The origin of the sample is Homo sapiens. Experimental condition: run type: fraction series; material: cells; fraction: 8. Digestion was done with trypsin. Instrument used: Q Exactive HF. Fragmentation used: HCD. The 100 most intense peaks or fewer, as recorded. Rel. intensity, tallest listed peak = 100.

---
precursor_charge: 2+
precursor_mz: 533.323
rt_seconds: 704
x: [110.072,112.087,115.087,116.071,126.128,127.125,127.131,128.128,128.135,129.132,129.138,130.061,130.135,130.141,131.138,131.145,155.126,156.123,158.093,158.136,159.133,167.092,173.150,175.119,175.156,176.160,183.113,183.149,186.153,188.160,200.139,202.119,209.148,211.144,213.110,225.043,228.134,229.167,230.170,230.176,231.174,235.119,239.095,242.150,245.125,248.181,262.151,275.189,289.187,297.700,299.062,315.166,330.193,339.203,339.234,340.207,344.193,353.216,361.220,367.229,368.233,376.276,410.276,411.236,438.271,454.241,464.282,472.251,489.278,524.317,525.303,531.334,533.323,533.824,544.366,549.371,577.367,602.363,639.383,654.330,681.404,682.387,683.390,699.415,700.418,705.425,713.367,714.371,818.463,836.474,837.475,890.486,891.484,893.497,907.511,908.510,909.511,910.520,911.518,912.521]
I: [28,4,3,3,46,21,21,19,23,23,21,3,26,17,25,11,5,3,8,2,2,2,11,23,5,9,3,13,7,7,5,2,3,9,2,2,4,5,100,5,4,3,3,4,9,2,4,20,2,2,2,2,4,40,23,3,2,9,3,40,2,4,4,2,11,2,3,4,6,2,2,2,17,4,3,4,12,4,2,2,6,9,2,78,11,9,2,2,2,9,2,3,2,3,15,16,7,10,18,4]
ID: (+229.16)-HPIQVSR, probability 99%
Elemental formula: C44[13C]4H81N14[15N]O12; Monoisotopic mass: 1064.6294 Da; Share of listed intensity explained: 73%; Bond coverage: 6 of 6; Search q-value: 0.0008; Observed mass: 1064.631 Da
Annotation: 175.12 (y1); 262.15 (y2); 361.22 (y3); 489.28 (y4); 602.36 (y5); 699.42 (y6); 367.23 (b1); 464.28 (b2); 577.37 (b3); 705.43 (b4); 353.22 (b4 2+); 158.09 (y1-NH3); 245.13 (y2-NH3); 344.19 (y3-NH3); 472.25 (y4-NH3); 681.40 (y6-H2O); 682.39 (y6-NH3); 339.23 (a1); 549.37 (a3); 524.32 (precursor-H2O 2+); 533.32 (precursor 2+); 315.17 (int QVS); 339.20 (int PIQ); 438.27 (int PIQV); 525.30 (int PIQVS); 110.07 (Imm-H); 112.09 (Imm-R-NH3); 230.17 (intact tag); 126.13 (reporter ion); 127.13 (reporter ion); 127.13 (reporter ion); 128.13 (reporter ion); 128.14 (reporter ion); 129.13 (reporter ion); 129.14 (reporter ion); 130.14 (reporter ion); 130.14 (reporter ion); 131.14 (reporter ion); 131.15 (reporter ion); 231.17 (intact tag isotope); 340.21 (int PIQ isotope); 368.23 (b1 isotope); 533.82 (precursor 2+ isotope); 683.39 (y6-NH3 isotope); 700.42 (y6 isotope)